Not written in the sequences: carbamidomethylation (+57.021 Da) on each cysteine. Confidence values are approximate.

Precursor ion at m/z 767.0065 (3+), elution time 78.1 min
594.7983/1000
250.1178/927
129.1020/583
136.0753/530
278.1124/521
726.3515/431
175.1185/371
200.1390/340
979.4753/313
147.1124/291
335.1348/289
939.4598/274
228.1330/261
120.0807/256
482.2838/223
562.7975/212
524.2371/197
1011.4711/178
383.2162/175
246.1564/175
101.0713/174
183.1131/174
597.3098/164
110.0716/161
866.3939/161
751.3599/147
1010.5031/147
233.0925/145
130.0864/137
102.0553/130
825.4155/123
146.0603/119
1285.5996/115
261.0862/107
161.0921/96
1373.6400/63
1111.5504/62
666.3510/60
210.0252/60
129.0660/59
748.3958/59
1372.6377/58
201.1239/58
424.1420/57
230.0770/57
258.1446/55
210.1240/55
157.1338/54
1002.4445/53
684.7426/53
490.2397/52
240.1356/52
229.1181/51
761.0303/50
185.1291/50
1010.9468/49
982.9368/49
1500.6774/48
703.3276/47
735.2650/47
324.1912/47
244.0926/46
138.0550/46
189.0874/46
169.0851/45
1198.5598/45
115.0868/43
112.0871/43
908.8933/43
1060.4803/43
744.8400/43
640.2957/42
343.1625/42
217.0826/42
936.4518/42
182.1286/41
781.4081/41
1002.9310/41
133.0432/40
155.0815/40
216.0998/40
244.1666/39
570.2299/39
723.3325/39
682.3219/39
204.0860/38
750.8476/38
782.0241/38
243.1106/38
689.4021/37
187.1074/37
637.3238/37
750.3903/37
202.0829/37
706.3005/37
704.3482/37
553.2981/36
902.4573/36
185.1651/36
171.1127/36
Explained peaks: 175.12 y(1) +R, 246.16 y(2) +A, 383.22 y(3) +H, 482.28 y(4) +V, 597.31 y(5) +D, 726.35 y(6) +E, 825.42 y(7) +V, 939.46 y(8) +N, 1010.50 y(9) +A, 1111.55 y(10) +T, 1198.56 y(11) +S, 1285.60 y(12) +S, 1372.64 y(13) +S, 1500.68 y(15) +GA, 750.85 y(15)^2, 908.89 y(18)^2 +SND, 1010.95 y(20)^2 +GF, 278.11 b(2) +NY, 335.13 b(3) +G, 1002.44 y(20)-NH3^2, 261.09 b(2)-NH3, 250.12 a(2), 101.07 GA-CO internal, 129.07 GA internal, 161.09 ST-CO internal, 189.09 ST internal, 201.12 VE-CO internal, 202.08 SN internal, 229.12 VE internal, 230.08 ND internal, 244.09 DGA internal, 343.16 NVE internal, 102.06 Imm-E, 110.07 Imm-H, 112.09 Imm-R-NH3, 120.08 Imm-F, 136.08 Imm-Y, 1373.64 y(13) 13C
Call: NYGFSNDGASSSTANVEDVHAR via the M+1 peak
Confidence: 90%
Runners-up: nothing close
Modified residues: none | Formula: C94H140N30O38 | Backbone bonds with an ion: 17 of 21 | Species: Homo sapiens | Measured neutral mass: 2297.998 Da (M+1 peak) | Stretches of unproven order: N1-Y2, S5-D7, G8-A9

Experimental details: The sample material stems from Homo sapiens. Sample details: strain: primary erythroid progenitor (CFU-E) cells; material: whole cell lysate; clinical group: healthy donor; treatment: unstimulated, growth factor deprived; method: label-free LC-MS/MS, Q Exactive. MS/MS fragmentation: HCD.